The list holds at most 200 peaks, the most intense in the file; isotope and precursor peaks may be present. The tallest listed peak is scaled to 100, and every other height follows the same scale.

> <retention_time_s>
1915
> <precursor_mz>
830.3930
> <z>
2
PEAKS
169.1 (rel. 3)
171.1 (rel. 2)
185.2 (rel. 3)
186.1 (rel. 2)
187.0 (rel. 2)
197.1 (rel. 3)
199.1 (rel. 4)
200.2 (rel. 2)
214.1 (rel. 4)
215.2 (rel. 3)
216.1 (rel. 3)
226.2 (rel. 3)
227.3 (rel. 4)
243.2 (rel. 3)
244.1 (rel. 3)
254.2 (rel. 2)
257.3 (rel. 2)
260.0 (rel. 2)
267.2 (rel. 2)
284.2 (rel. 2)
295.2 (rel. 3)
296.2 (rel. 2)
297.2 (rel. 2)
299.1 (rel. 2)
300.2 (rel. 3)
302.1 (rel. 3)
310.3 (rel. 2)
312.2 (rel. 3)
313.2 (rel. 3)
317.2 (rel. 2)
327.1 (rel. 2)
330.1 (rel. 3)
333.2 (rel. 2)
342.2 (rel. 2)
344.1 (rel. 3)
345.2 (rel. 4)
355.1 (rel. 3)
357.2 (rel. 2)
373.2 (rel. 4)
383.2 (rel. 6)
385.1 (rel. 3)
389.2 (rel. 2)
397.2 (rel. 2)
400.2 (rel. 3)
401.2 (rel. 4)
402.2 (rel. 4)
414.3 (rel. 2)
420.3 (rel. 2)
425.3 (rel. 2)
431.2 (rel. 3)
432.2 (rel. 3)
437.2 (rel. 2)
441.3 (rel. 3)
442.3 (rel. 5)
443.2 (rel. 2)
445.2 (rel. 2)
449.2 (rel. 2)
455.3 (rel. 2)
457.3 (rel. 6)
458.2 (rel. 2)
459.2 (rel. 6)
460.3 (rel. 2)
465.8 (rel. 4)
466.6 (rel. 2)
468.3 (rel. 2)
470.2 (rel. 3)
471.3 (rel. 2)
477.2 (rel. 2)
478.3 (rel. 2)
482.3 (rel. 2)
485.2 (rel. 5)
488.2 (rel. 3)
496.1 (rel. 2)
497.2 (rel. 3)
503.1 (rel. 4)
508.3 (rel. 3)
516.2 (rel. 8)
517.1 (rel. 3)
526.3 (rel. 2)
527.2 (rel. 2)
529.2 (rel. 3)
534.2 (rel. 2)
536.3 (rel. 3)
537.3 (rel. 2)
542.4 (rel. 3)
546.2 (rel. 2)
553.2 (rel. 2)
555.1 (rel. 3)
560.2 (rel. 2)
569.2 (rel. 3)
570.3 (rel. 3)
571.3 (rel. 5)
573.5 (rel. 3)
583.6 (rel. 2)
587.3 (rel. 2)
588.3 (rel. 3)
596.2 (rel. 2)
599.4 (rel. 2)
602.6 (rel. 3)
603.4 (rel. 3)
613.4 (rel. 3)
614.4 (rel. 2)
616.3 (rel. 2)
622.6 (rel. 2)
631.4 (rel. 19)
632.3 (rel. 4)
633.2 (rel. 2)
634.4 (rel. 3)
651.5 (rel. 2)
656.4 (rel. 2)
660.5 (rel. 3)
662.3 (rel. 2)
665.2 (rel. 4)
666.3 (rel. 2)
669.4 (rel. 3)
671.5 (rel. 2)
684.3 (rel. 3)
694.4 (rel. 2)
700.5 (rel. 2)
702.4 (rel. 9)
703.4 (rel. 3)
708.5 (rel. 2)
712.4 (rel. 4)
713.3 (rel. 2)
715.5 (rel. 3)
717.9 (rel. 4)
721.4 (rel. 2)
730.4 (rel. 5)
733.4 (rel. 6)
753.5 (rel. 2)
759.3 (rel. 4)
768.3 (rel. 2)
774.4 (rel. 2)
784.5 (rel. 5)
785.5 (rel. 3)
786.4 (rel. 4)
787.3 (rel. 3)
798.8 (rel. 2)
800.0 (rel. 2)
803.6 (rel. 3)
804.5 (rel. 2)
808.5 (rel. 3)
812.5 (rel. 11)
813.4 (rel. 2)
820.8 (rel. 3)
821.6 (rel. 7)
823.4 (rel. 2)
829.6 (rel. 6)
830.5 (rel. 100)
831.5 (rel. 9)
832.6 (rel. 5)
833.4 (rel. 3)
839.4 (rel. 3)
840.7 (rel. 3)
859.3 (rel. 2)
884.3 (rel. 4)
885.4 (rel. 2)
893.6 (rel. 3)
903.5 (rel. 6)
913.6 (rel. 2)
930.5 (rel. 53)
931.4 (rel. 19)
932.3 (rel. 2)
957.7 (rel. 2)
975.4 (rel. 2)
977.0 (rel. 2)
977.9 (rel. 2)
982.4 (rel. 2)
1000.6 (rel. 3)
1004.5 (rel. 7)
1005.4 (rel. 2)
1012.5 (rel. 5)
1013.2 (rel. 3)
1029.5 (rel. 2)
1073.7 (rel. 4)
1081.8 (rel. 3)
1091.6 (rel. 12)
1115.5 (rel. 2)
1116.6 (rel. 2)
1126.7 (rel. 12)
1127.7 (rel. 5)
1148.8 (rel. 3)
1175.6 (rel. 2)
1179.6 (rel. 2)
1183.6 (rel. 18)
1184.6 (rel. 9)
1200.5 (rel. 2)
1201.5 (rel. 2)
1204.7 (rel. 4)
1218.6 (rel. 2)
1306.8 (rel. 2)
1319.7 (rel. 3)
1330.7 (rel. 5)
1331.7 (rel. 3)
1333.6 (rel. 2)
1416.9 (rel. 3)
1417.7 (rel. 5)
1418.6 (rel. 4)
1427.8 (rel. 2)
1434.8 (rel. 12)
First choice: GGAGSFGPVPMAPNSADK (high)
Modified residues: none
Chemical formula: C71H110N20O24S
Error: -0.5 ppm
Share of listed intensity explained: 25%
Annotation: {"930.5": "y9", "631.4": "y6 or b8", "931.4": "y9 isotope", "1183.6": "y12", "1126.7": "y11 or b13", "1184.6": "y12 isotope", "702.4": "y7", "821.6": "prec-18^2+", "459.2": "b6-18", "1330.7": "y13", "1417.7": "y14", "730.4": "b9", "1012.5": "y10-17", "712.4": "b9-18", "1418.6": "y14 isotope", "703.4": "y7 isotope", "1331.7": "y13 isotope", "312.2": "b5-18", "243.2": "b4", "477.2": "b6", "420.3": "y4", "449.2": "a6", "713.3": "b9-18 isotope", "333.2": "y3", "460.3": "b6-18 isotope"}

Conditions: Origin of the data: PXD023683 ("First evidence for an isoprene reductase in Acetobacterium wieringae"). Experimental condition: organism: enrichment culture (Acetobacterium wieringae and Comamonas sp.); material: cells; medium: H2/bicarbonate minimal medium; treatment: no isoprene; time: 10 days. Digestion: trypsin. Which instrument and fragmentation? Orbitrap Fusion Lumos and HCD. Fragment masses are of low resolution, good to about 0.5 m/z.